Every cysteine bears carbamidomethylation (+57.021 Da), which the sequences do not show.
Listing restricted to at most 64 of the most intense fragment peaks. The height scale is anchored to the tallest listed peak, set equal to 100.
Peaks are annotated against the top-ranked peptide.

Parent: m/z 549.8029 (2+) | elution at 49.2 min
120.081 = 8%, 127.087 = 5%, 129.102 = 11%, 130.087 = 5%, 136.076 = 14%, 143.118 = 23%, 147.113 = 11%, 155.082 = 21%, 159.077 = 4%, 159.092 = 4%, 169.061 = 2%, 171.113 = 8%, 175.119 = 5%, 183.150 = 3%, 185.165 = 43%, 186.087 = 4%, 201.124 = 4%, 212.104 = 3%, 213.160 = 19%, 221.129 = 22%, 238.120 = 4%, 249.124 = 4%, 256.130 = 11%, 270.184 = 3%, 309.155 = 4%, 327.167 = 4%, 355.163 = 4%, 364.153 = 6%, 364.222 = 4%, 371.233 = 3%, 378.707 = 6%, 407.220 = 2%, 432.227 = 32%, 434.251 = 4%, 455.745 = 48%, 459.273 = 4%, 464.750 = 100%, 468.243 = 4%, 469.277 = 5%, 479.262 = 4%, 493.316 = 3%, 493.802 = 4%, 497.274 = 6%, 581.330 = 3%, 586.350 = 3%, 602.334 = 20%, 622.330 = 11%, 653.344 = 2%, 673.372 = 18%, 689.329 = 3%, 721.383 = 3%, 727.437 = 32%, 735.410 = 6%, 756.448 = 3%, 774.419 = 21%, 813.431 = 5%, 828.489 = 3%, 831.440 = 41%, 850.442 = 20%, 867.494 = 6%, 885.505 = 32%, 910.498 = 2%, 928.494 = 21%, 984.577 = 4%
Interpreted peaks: 147.113 y_1+; 432.227 y_4+; 602.334 y_6+; 673.372 y_7+; 774.419 y_8+; 831.440 y_9+; 928.494 y_10+; 464.750 y_10++; 171.113 b_2+; 497.274 b_6+; 129.102 y_1-H2O+; 130.087 y_1-NH3+; 378.707 y_8-H2O++; 813.431 y_9-H2O+; 407.220 y_9-H2O++; 455.745 y_10-H2O++; 479.262 b_6-H2O+; 143.118 a_2+; 469.277 a_6+; 127.087 int(PG-CO); 155.082 int(PG); 159.077 int(GT); 238.120 int(PGT-H2O); 256.130 int(PGT); 327.167 int(PGTA)
Top candidate: GLPGTAGLPGMK
Estimated confidence: near certain, 99%
PTMs: none; Chemical formula: C48H83N13O14S; Calculated mass: 1097.5903 Da; Precursor mass error: +0.8 ppm; Cleavages seen: 7 of 11; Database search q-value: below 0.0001; Source protein: Collagen alpha-1(I) chain (Col1a1, P11087); Protein's organism: Mus musculus; Observed mass: 1097.591 Da
Likely also present: LVGTPGAELLK (2+), giving 213.160 b_2+; 270.184 b_3+; 727.437 y_7+; 828.489 y_8+; 885.505 y_9+; 984.577 y_10+

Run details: Sample: Mus musculus. Sample conditions: material: primary myoblasts; genotype: floxed control (Tnf flox); time: 2 days differentiation; extract: cytoplasmic protein fraction. The peptides result from digestion with trypsin. Precursors were fragmented using HCD; instrument: Orbitrap Exploris 480.